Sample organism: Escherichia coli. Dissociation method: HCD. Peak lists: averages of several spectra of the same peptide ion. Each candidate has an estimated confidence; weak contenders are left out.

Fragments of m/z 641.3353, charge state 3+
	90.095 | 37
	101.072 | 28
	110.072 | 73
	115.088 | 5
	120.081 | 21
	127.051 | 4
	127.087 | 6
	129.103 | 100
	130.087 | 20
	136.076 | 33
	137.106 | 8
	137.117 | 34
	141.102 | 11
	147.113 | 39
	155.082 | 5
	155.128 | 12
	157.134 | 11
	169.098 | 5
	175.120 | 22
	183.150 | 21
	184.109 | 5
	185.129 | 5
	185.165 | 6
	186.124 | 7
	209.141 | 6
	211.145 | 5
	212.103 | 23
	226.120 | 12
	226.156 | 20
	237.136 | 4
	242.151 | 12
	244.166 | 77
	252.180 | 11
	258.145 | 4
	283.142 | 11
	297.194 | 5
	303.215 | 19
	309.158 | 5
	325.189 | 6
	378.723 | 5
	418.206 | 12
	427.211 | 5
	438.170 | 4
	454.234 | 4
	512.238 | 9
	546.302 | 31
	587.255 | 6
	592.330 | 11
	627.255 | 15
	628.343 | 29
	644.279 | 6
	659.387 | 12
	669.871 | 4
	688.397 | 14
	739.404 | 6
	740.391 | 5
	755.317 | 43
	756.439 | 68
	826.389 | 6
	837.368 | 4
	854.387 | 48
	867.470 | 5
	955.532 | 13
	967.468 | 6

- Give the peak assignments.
  y1-H2O	129.103
immonium H	110.072
y7	756.439
b8	854.387
b7	755.317
y1	147.113
y5	546.302
immonium Q	101.072
y1-NH3	130.087
y2	303.215
b6	627.255
y9	955.532
y6	659.387
int. LGA	242.151
a8	826.389
b9	967.468
y8-NH3	867.470
y7++	378.723
int. PLGAD	454.234
int. HGDQ	438.170

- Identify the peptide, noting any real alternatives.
  TCIHGDQVLAQPLGADRK [0.99]

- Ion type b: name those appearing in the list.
  b6, b7, b8 and b9.